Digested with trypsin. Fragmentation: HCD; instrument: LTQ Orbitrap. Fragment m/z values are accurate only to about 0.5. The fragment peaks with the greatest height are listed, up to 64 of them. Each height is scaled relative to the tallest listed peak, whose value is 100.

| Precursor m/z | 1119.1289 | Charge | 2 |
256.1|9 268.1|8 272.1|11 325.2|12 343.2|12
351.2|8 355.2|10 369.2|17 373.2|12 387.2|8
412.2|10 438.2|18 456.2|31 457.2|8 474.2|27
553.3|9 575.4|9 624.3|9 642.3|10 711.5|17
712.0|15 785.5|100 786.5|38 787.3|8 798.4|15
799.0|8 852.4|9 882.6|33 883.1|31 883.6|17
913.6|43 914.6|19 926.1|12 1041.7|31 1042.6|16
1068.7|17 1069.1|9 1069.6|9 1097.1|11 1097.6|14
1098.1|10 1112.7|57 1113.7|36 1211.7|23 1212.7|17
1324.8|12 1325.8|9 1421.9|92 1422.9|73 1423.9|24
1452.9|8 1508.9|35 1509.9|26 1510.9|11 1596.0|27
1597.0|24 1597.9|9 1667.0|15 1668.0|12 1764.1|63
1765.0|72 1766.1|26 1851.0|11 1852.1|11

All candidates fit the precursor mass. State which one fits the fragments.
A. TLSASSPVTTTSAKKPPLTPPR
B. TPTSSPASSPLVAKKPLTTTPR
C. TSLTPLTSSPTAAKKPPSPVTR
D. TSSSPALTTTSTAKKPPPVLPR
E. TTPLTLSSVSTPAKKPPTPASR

B, peptide TPTSSPASSPLVAKKPLTTTPR.

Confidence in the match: 99%
Identified fragments:
* 272.1 = a3+ or y2+
* 355.2 = y3-H2O+
* 369.2 = b4-H2O+
* 373.2 = y3+
* 387.2 = b4+
* 456.2 = b5-H2O+
* 474.2 = b5+ or y4+
* 553.3 = b6-H2O+
* 575.4 = y5+
* 624.3 = b7-H2O+
* 642.3 = b7+
* 711.5 = y13++ or b8-H2O+
* 785.5 = y7+
* 786.5 = y7+ isotope
* 798.4 = b9-H2O+
* 882.6 = y17++ or b18++
* 913.6 = y8+
* 914.6 = y8+ isotope
* 926.1 = y18++
* 1041.7 = y9+
* 1042.6 = y9+ isotope
* 1068.7 = y21++
* 1097.6 = a12+
* 1112.7 = y10+
* 1113.7 = y10+ isotope
* 1211.7 = y11+
* 1212.7 = y11+ isotope
* 1324.8 = y12+
* 1325.8 = y12+ isotope
* 1421.9 = y13+
* 1422.9 = y13+ isotope
* 1452.9 = b15+
* 1508.9 = y14+
* 1509.9 = y14+ isotope
* 1596.0 = y15+
* 1597.0 = y15+ isotope
* 1667.0 = y16+
* 1668.0 = y16+ isotope
* 1764.1 = y17+
* 1765.0 = y17+ isotope
* 1851.0 = y18+
* 1852.1 = y18+ isotope